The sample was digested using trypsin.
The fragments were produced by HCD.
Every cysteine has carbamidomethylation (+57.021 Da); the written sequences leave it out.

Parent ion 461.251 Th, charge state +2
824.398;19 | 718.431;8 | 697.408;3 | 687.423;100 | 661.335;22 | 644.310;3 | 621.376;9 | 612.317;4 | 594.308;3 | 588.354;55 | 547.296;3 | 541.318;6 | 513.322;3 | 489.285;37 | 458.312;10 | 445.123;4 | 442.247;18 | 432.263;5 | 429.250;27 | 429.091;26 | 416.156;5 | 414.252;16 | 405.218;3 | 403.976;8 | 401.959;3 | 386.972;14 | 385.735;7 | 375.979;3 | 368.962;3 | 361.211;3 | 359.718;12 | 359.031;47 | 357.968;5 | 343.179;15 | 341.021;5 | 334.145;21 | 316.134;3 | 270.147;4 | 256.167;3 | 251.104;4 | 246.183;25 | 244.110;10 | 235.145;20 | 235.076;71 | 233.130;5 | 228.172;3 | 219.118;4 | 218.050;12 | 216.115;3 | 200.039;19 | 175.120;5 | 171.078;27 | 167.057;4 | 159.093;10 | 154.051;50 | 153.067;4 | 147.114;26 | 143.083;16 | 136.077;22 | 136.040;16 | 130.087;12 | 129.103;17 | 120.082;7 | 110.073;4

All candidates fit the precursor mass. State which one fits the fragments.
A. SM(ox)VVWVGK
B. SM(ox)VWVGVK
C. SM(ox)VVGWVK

C
The number of matched b and y ions is 6 for A, 6 for B and 8 for C.

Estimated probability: 99%
Matched peaks: 687.423 [y6+], 235.076 [b2+], 588.354 [y5+], 489.285 [y4+], 429.250 [p-CH4SO++], 171.078 [b2-CH4SO+], 147.114 [y1+], 246.183 [y2+], 334.145 [b3+], 442.247 [int. VVGW], 129.103 [y1-H2O+], 414.252 [y3-H2O+], 343.179 [int. VGW], 130.087 [y1-NH3+], 159.093 [immonium W], 432.263 [y3+], 270.147 [b3-CH4SO+], 612.317 [b6-CH4SO+], 316.134 [b3-H2O+], 228.172 [y2-H2O+], 256.167 [int. VVG]